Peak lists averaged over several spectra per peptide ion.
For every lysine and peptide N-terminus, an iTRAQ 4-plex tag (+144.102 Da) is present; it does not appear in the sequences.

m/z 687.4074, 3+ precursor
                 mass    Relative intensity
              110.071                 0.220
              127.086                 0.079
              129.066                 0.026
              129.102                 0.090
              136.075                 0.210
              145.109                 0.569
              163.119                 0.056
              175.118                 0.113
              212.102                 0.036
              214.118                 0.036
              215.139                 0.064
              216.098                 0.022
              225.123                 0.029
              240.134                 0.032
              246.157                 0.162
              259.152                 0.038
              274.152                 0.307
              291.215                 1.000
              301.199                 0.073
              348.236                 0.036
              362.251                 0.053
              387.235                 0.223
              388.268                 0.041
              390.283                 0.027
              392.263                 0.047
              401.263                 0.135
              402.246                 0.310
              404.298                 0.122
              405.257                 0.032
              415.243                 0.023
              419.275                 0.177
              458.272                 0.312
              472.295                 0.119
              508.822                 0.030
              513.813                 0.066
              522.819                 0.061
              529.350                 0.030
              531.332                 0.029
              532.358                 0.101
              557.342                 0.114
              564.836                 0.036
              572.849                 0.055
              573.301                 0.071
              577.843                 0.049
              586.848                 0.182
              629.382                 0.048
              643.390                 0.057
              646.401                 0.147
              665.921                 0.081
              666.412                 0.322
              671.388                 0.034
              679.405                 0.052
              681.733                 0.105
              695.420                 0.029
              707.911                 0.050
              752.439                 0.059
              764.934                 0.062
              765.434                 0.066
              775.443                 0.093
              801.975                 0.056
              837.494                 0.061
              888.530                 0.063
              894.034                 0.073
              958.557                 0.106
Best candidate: ELAVNKTQLENIQK 0.99
Mods: only the fixed ones; Elemental formula: C82[13C]9H158N23[15N]3O27; Calculated monoisotopic mass: 2059.2003 Da; Share of listed intensity explained: 68%
What each peak is: 291.215 y1, 145.109 whole tag, 458.272 b3, 402.246 y2-17, 274.152 b1, 387.235 b2, 586.848 b8(2+), 419.275 y2, 246.157 a1, 646.401 y4, 401.263 y2-18, 472.295 b6(2+), 557.342 b4, 681.733 p-17(3+), 532.358 y3, 775.443 y5, 894.034 y13(2+), 765.434 b11(2+) M+1, 513.813 b7-18(2+), 888.530 y6, 764.934 b11(2+), 837.494 y12(2+), 522.819 b7(2+), 752.439 y10(2+), 643.390 b9(2+), 801.975 y11(2+), 707.911 b10(2+), 577.843 b8-18(2+), 214.118 internal VN, 671.388 b5, 529.350 a4, 695.420 y9(2+)

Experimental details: Sample from Plasmodium falciparum. Fragmentation by HCD.